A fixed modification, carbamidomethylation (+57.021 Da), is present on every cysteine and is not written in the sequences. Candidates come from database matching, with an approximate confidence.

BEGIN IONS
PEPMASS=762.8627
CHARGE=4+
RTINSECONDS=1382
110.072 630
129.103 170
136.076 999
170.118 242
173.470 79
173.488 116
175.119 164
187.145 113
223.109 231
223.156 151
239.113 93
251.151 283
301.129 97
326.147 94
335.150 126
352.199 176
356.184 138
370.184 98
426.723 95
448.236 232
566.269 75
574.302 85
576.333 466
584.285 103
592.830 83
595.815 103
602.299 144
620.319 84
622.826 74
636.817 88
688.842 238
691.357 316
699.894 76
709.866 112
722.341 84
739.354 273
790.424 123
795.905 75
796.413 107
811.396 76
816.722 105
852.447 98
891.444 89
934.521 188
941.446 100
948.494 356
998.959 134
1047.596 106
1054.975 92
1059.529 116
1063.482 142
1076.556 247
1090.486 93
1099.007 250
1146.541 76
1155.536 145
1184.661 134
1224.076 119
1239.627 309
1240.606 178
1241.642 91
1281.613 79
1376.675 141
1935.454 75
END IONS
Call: YSTHLHLAEDCMK(hib)HYQGTVDKLCR 0.90
Mods: hydroxyisobutyrylation on K13
Chemical formula: C130H202N38O41S3
Monoisotopic mass: 3047.4052 Da
Error: +5.4 ppm
Share of listed intensity explained: 75%
Bond coverage: 17 of 23
Protein match: Syntaxin-binding protein 1 (Stxbp1, O08599)
Protein positions: 344-367
Taxon: Mus musculus
Observed mass: 3047.422 Da
Residues the ladder does not order: Y1-L5, C11-M12, G17-T18
What each peak is: imm. H = 110.072 | imm. Y = 136.076 | y1 = 175.119 | a2 = 223.109 | HL-CO internal = 223.156 | TH internal = 239.113 | HL internal = 251.151 | HY internal = 301.129 | STH internal = 326.147 | y2 = 335.150 | K(hib)H internal = 352.199 | b6++ = 370.184 | b7++ = 426.723 | y3 = 448.236 | a5 = 574.302 | y4 = 576.333 | b10++ = 584.285 | b5 = 602.299 | y10++ = 620.319 | y11++ = 688.842 | y5 = 691.357 | b6 = 739.354 | y6 = 790.424 | y12++ = 795.905 | y12++ iso1 = 796.413 | b7 = 852.447 | y14++ = 941.446 | y8 = 948.494 | y15++ = 998.959 | y16-NH3++ = 1054.975 | y9-NH3 = 1059.529 | y16++ = 1063.482 | y9 = 1076.556 | y17-NH3++ = 1090.486 | y17++ = 1099.007 | y18-H2O++ = 1146.541 | y18++ = 1155.536 | y19++ = 1224.076 | y10 = 1239.627 | y11 = 1376.675

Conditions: Species of origin: Mus musculus. Digested with trypsin. Spectra were recorded on Q Exactive Plus using HCD fragmentation.